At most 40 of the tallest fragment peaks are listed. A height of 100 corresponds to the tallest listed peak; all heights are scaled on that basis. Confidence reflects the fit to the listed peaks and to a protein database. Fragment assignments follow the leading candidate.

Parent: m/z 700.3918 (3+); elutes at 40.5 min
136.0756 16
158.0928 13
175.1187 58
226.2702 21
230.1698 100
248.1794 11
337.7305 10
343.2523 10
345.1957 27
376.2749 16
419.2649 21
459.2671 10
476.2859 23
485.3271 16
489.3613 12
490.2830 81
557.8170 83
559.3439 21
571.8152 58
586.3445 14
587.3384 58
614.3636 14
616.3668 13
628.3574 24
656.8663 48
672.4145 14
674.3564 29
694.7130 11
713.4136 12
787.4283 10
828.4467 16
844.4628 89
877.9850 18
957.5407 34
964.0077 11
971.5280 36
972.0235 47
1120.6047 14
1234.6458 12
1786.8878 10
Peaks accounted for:
230.1698  intact tag
844.4628  y8
490.2830  b4²⁺
175.1187  y1
571.8152  b5²⁺
656.8663  b7²⁺
957.5407  y9
674.3564  y6
345.1957  b1
628.3574  b6²⁺
877.9850  y13²⁺
136.0756  Y immonium
1120.6047  y10
158.0928  y1-NH3
713.4136  b8²⁺
1234.6458  y11
694.7130  p-NH3³⁺
459.2671  y4
Proposed sequence: [TMT6plex]-DK[TMT6plex]YNYIGLSQGNLR
Match probability: 99%
Mods: a TMT 6/10/11-plex tag on the N-terminus and a TMT 6/10/11-plex tag on K2; Chemical formula: C88[13C]8H153N23[15N]2O27; Error: -2.0 ppm; Explained intensity: 57%; Backbone bonds with an ion: 9 of 13; From protein: Ran-binding protein 10 (RANBP10, Q6VN20); Taxon: Homo sapiens

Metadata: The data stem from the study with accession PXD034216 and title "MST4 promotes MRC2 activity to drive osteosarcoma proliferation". Organism of origin: Homo sapiens. Sample conditions: strain: SaOS-2; material: osteosarcoma cells; tmt mix: MST4 overexpression and empty vector control, three replicates each. Digestion was done with trypsin. The fragmentation method was HCD, and the measurements were made on Orbitrap Fusion.